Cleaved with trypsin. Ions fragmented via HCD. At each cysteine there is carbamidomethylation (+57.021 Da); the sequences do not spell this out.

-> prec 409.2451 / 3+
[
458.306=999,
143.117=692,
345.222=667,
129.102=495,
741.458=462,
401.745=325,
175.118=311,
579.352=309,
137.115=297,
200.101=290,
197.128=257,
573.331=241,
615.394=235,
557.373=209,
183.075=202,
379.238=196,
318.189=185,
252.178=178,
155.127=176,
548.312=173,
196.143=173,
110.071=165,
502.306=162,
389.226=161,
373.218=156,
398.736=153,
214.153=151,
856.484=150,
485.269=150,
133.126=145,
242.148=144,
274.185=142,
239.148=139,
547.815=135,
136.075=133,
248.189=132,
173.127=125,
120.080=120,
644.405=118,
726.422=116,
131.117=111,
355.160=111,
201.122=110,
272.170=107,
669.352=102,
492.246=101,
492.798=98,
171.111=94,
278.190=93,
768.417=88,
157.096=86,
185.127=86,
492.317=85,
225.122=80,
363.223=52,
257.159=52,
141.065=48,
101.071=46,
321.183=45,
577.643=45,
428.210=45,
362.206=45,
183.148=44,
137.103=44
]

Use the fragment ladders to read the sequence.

The precursor has m/z 409.2451 and charge 3+, which gives a neutral mass of 1224.713 Da.

y series, read from the C-terminus, starting from water plus a proton (19.018):
y1 175.118: +156.100 = R
y2 274.185: +99.067 = V
y3 345.222: +71.037 = A
y4 458.306: +113.084 = L/I
y5 557.373: +99.067 = V
y6 644.405: +87.032 = S
y7 741.458: +97.053 = P
y8 856.484: +115.026 = D
From the end of the y ladder to the whole peptide (MH+): 369.24 = a gap, not read here

b ladder, starting at 1.007 for a proton, read from the N-terminus:
b2 242.148: +241.141 = a gap that fits L/I + Q (order open)
b4 485.269: +243.121 = a gap that fits D + K, or R + S (order open)
b6 669.352: +184.083 = a gap that fits P + S (order open)
b7 768.417: +99.065 = V

Across the two ladders, b 242.148 to the complement of y 856.484: 128.10 = K

So far the sequence reads <241.141>KDPSVLAVR, with masses in place of the unread parts. I and L are not distinguished.

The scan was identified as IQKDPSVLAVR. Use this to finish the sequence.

Gap 241.141 -> IQ (241.143)
Whole peptide: calculated 1224.719 Da, measured 1224.713.

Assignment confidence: confident, 99%
Explained peaks: {"101.071": "imm. Q", "175.118": "y1+", "214.153": "a2+", "225.122": "b2-NH3+", "242.148": "b2+", "257.159": "y2-NH3+", "274.185": "y2+", "345.222": "y3+", "428.210": "internal KDPS", "458.306": "y4+", "485.269": "b4+", "492.798": "y9++", "547.815": "y10-H2O++", "548.312": "y10-NH3++", "557.373": "y5+", "644.405": "y6+", "669.352": "b6+", "741.458": "y7+", "768.417": "b7+", "856.484": "y8+"}